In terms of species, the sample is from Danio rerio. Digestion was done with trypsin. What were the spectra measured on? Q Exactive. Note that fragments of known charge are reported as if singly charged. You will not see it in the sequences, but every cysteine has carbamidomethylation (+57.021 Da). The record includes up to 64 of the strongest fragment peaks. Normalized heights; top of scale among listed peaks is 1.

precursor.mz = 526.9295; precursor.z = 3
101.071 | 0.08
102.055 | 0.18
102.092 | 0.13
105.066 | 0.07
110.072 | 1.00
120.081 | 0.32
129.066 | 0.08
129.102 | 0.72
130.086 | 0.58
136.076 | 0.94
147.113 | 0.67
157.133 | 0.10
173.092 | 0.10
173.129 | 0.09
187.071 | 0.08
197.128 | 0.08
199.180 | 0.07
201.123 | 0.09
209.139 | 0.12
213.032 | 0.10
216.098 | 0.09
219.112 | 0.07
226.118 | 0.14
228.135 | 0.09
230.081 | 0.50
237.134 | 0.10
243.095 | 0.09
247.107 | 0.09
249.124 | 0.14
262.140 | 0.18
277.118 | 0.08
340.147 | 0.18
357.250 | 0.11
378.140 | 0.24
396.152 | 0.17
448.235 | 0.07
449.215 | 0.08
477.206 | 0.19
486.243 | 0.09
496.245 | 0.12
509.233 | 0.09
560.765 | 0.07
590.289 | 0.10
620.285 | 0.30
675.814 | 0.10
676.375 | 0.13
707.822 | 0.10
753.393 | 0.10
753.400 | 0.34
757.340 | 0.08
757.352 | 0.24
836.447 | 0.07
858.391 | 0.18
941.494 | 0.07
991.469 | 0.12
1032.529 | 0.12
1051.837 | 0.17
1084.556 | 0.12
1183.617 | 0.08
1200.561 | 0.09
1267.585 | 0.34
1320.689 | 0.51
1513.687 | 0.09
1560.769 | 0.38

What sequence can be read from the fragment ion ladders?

The 3+ precursor at m/z 526.9295 corresponds to a neutral mass of 1577.767 Da.

y ions: C-terminus first, starting mass water plus a proton (19.018):
y1 147.113: +128.095 = K
y2 262.140: +115.027 = D
y? 448.235: +186.095 = a gap that may be W, or S + V (this step gives no order)
y? 620.285: +172.050 = a gap that may be D + G (this step gives no order)
y? 757.352: +137.067 = H
y? 858.391: +101.039 = T
y? 1084.556: +226.165 = perhaps L/I + L/I
y? 1183.617: +99.061 = V
y? 1320.689: +137.072 = H
What is left from the last y ion to MH+: 258.08 = perhaps E + E

Result: [gap 258.08]HV[gap 226.165]TH[gap 172.050][gap 186.095]DK, incomplete where a mass is shown.

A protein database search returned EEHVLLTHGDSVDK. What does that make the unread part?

258.08 Da is EE, whose residues add up to 258.085.
226.165 Da is LL, whose residues add up to 226.168.
172.050 Da is GD, whose residues add up to 172.048.
186.095 Da is SV, whose residues add up to 186.100.
Whole peptide: calculated 1577.769 Da, measured 1577.767.

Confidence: confident, 99%
Fragment assignments:
a1: 102.055
immonium H: 110.072
y1-H2O: 129.102
y1-NH3: 130.086
y1: 147.113
int HV-CO: 209.139
int HV: 237.134
y2: 262.140
b3-H2O: 378.140
b3: 396.152
y4: 448.235
b4-H2O: 477.206
y9 2+: 486.243
b5-H2O: 590.289
y6: 620.285
b13-H2O 2+: 707.822
y7: 757.352
y8: 858.391
b8-H2O: 941.494
y10: 1084.556
y11: 1183.617
b11-H2O: 1200.561
y12: 1320.689